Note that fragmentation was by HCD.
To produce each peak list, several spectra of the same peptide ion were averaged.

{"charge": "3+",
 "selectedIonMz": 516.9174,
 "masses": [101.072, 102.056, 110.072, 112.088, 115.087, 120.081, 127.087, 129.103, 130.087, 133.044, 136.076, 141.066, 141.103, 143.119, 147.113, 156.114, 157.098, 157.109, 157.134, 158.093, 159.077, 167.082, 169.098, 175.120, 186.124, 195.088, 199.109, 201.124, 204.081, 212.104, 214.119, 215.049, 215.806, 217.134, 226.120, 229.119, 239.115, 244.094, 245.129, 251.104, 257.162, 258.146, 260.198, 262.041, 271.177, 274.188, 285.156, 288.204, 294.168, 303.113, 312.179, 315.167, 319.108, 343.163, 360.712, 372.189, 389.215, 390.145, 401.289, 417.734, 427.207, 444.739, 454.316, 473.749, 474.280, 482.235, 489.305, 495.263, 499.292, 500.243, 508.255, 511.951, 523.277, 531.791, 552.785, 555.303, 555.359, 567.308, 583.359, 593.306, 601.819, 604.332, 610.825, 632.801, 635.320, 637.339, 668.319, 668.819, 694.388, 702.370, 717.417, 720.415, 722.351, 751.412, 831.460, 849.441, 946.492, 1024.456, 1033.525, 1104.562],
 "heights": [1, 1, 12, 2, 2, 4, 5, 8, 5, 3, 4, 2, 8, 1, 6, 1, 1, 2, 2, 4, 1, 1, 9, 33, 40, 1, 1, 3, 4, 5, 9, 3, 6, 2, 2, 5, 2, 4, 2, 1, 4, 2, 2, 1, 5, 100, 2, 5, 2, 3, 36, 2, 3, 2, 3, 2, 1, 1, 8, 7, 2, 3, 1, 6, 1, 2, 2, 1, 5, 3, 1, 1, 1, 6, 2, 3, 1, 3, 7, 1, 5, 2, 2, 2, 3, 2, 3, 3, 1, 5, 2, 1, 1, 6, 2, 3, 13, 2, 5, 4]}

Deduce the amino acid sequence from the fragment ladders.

The uncharged mass of the precursor at m/z 516.9174 (3+) is 1547.730 Da.

y fragments, read from the C-terminus, starting with one water and one proton (19.018):
y1 175.120: +156.102 = R
y2 312.179: +137.059 = H
y3 427.207: +115.028 = D
y4 555.303: +128.096 = K
y5 702.370: +147.067 = F
y6 849.441: +147.071 = F
y7 946.492: +97.051 = P
y8 1033.525: +87.033 = S
y9 1104.562: +71.037 = A
What is left from the last y ion to MH+: 444.18 = unidentified residues

b ladder, read from the N-terminal end, beginning with a proton (1.007):
b2 214.119: +213.112 = maybe G + R, or N + V; order not shown
b3 285.156: +71.037 = A

Joining the ladders at b 285.156 and y 1104.562: 160.03 = maybe C + G; order not shown

These singly charged ions give only part of the sequence: <213.112>A<160.03>ASPFFKDHR.

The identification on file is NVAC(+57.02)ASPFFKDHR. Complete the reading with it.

NV accounts for the 213.112 gap (calc. 213.111).
C(+57.02) accounts for the 160.03 gap (calc. 160.031).
Its calculated mass is 1547.730 Da, and the precursor gives 1547.730.

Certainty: near certain
Fragment ions: {"immonium H": 110.07, "immonium R-NH3": 112.09, "immonium F": 120.08, "immonium C(cam)": 133.04, "y1-H2O": 157.11, "y1-NH3": 158.09, "y1": 175.12, "a2": 186.12, "b2": 214.12, "a3": 257.16, "b3": 285.16, "y2-H2O": 294.17, "internal AC(+57.02)A": 303.11, "y2": 312.18, "internal C(+57.02)AS": 319.11, "internal AC(+57.02)AS": 390.15, "y3": 427.21, "y7(2+)": 473.75, "y9(2+)": 552.79, "y4": 555.30, "y10(2+)": 632.80, "internal PFFKD": 635.32, "y11(2+)": 668.32, "y11(2+) iso1": 668.82, "y5": 702.37, "y6": 849.44, "y7": 946.49, "y8": 1033.53, "y9": 1104.56}